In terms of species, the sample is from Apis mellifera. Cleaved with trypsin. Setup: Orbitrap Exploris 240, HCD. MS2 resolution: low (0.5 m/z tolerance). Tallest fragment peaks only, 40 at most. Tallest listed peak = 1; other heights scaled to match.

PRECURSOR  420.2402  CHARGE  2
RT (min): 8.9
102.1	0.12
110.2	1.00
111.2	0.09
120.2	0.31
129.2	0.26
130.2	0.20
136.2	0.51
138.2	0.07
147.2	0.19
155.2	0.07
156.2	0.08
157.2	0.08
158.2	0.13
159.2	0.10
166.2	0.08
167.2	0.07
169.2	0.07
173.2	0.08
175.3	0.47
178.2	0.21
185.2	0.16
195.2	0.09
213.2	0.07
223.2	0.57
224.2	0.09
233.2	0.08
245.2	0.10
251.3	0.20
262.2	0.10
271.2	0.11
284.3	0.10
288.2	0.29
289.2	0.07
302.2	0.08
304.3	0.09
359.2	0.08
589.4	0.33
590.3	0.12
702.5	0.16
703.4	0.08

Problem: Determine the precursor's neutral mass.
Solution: First m/z − 1.00728, then × 2: 838.466 Da.

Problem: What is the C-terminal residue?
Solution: Residue: arginine (R).

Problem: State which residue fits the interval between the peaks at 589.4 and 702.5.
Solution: Taking the difference yields 113.1, in agreement with leucine or isoleucine (L/I), residue mass 113.1.

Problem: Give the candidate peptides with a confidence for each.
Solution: HIATEIR 98%

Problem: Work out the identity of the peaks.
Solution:
175.3: y1
288.2: y2
589.4: y5
702.5: y6
251.3: b2
157.2: y1-H2O
158.2: y1-NH3
271.2: y2-NH3
233.2: b2-H2O
304.3: b3-H2O
223.2: a2
590.3: y5 13C
703.4: y6 13C